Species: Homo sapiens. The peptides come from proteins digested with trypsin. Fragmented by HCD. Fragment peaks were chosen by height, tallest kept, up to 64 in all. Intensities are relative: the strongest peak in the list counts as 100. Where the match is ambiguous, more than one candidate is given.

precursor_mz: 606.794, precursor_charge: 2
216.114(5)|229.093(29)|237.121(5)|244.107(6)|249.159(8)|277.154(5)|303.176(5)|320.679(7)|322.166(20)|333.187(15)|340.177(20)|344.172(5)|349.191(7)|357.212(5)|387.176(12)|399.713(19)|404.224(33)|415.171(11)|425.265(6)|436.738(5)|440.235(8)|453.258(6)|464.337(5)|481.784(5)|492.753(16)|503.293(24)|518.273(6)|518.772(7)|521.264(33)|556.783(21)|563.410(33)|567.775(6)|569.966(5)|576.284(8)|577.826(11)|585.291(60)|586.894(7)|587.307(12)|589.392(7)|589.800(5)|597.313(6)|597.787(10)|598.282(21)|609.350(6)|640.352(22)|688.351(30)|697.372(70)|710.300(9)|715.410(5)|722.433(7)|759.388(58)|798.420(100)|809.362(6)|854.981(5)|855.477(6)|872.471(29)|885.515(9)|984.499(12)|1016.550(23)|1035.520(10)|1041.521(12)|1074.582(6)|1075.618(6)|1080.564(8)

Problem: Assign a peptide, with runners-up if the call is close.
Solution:
1. (carb)-GAGWTGHVAGTR	near certain

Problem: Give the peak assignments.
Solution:
216.114	internal GW-CO
229.093	b3
244.107	internal GW
320.679	y6^2
333.187	y3
349.191	y7^2
387.176	a4
399.713	y8^2
404.224	y4
415.171	b4
492.753	y9^2
503.293	y5
521.264	y10^2
556.783	y11^2
597.787	precursor-H2O^2
598.282	precursor-NH3^2
640.352	y6
697.372	y7
710.300	b7
798.420	y8
809.362	b8
984.499	y9
1041.521	y10

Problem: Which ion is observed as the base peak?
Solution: Identity of m/z 798.420: y8 - the last 8 residues (TGHVAGTR), charge 1+.

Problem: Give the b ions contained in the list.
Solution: b3, b4, b7 and b8.